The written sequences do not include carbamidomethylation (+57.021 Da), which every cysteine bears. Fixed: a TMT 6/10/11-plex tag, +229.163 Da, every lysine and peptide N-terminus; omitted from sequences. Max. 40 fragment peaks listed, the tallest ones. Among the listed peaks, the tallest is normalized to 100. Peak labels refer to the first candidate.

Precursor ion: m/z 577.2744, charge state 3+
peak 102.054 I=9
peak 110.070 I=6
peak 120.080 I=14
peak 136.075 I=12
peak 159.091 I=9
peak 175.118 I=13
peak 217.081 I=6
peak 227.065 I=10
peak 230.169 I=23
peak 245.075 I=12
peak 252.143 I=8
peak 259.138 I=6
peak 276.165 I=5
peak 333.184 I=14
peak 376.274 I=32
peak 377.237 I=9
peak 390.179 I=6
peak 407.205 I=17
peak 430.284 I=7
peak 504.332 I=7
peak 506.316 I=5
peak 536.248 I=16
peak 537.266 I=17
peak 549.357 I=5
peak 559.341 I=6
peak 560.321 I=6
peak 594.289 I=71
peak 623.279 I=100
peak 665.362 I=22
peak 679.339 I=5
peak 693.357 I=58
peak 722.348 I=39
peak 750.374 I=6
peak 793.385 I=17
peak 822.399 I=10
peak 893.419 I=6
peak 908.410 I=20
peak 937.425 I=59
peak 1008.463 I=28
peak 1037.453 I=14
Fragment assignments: {"175.118": "y1", "276.165": "y2", "407.205": "y3", "536.248": "y4", "623.279": "y5", "722.348": "y6", "793.385": "y7", "908.410": "y8", "1037.453": "y9", "377.237": "b1", "537.266": "b2", "594.289": "b3", "693.357": "b4", "822.399": "b5", "937.425": "b6", "1008.463": "b7", "259.138": "y2-NH3", "390.179": "y3-NH3", "665.362": "a4", "217.081": "int(SE)", "227.065": "int(ED-H2O)", "245.075": "int(ED)", "102.054": "imm. E", "120.080": "imm. F", "230.169": "intact tag"}
Candidates, best first:
* FCGVEDAVSEMTR, very high, 99%
Modifications: only the fixed ones | Formula: C69[13C]4H117N18[15N]O25S2 | Monoisotopic mass: 1728.8014 Da | Precursor mass error: -0.0 ppm | Backbone bonds with an ion: 12 of 12 | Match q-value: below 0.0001 | Organism: Felis catus | Observed mass: 1728.801 Da | Residues the ladder does not order: none

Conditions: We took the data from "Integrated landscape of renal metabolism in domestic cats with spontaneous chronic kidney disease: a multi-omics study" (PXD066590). The sample was taken from Felis catus. The sample: material: kidney cortex. Proteins were digested with trypsin. Analysis was carried out on Orbitrap Fusion Lumos.